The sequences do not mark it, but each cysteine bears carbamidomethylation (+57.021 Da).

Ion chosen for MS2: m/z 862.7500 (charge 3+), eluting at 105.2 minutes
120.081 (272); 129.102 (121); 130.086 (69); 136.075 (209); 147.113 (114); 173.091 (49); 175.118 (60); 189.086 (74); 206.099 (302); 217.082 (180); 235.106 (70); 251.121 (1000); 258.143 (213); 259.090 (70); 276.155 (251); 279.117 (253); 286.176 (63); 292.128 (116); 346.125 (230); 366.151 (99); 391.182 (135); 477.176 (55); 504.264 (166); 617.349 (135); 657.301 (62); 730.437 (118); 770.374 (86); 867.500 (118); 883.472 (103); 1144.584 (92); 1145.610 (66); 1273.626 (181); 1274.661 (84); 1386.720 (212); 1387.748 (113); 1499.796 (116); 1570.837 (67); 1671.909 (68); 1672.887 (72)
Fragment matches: 147.11 (y1 +K) | 276.16 (y2 +E) | 391.18 (y3 +D) | 504.26 (y4 +L) | 617.35 (y5 +I) | 730.44 (y6 +L) | 867.50 (y7 +H) | 1144.58 (y9 +NY) | 1273.63 (y10 +E) | 1386.72 (y11 +L) | 1499.80 (y12 +L) | 1570.84 (y13 +A) | 1671.91 (y14 +T) | 279.12 (b2 +MF) | 366.15 (b3 +S) | 129.10 (y1-H2O) | 130.09 (y1-NH3) | 258.14 (y2-H2O) | 477.18 (b4-H2O) | 251.12 (a2) | 173.09 (int(TA)) | 189.09 (int(SE-CO)) | 217.08 (int(SE)) | 235.11 (int(FS)) | 259.09 (int(EE)) | 286.18 (int(TAL)) | 292.13 (int(YQ)) | 346.13 (int(SEE)) | 120.08 (F immonium) | 136.08 (Y immonium)
Best match: MFSEEYQTALLENYHLILDEK (0.99)
Mods: none
Theoretical neutral mass: 2585.2360 Da
Precursor error: -3.0 ppm
Matched intensity: 84%
Bonds covered: 15 of 20
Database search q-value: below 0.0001
Stretches of unproven order: M1-F2, E4-Q7, N13-Y14

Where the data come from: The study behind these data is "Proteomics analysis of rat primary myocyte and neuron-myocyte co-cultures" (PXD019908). The sample was taken from Rattus norvegicus. Digestion: trypsin. Source instrument: Q Exactive.